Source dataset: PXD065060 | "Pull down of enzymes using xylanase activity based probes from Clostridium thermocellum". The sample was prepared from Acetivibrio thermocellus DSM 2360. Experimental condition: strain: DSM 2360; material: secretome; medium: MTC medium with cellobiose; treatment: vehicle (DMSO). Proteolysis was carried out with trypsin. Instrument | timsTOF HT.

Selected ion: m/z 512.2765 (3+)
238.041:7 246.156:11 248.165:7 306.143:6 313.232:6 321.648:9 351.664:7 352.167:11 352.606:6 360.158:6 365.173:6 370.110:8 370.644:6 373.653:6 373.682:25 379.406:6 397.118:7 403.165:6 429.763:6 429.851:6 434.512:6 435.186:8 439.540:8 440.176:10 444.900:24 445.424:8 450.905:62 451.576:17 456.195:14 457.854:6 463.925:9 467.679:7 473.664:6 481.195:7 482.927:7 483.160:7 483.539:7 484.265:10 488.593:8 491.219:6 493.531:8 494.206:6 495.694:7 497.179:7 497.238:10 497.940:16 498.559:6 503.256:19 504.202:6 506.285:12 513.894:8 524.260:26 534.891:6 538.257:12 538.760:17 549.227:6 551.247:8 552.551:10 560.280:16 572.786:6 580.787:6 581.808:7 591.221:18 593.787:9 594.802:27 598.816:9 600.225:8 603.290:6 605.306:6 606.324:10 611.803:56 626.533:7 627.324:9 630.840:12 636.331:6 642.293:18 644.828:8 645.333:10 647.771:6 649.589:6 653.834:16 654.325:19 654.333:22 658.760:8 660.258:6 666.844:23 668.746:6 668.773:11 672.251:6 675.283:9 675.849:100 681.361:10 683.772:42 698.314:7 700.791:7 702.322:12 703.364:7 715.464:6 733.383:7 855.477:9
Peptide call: ALPGNLDTGVVIVTK plus a calcium ion in place of two protons (+37.947 Da), site not determined - low, 40%
Precursor neutral mass: 1533.808 Da
Peaks accounted for:
- 248.165: y2
- 450.905: y13(3+)
- 488.593: y14(3+)
- 598.816: y11(2+)
- 627.324: y12(2+)
- 666.844: y13-H2O(2+)
- 675.849: y13(2+)
- 715.464: y7